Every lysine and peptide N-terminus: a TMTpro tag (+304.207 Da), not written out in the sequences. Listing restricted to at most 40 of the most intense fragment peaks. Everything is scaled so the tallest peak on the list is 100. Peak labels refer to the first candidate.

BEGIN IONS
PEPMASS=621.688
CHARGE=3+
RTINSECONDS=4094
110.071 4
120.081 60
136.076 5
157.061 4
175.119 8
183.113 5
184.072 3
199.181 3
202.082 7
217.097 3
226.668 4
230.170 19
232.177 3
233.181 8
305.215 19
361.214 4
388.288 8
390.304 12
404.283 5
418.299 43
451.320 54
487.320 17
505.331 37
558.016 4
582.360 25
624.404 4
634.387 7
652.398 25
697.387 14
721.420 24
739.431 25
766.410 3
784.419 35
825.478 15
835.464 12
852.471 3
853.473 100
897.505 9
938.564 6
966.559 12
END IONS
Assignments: y1 451.320, y2 582.360, y3 697.387, y4 784.419, y5 897.505, b1 418.299, b2 505.331, b3 652.398, b4 739.431, b5 853.473, b6 966.559, y4-H2O 766.410, b2-H2O 487.320, b3-H2O 634.387, b4-H2O 721.420, b5-H2O 835.464, a1 390.304, a3 624.404, a5 825.478, a6 938.564, internal SN-H2O 184.072, internal SN 202.082, imm F 120.081, cleaved tag 305.215
Best candidate: ISFSNIISDMK (prob. 0.99)
Elemental formula: C71[13C]14H141N15[15N]4O24S | Calculated mass: 1862.0469 Da | Intensity explained: 86% | Backbone bonds with an ion: 10 of 10 | Organism: Homo sapiens | Residues the ladder does not order: none

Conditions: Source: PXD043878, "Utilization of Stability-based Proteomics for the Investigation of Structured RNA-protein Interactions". Organism(s): Homo sapiens. Sample details: strain: LNCaP; material: nuclear lysate. Proteins were digested with trypsin. Spectra were acquired by HCD fragmentation; the instrument was Orbitrap Exploris 480.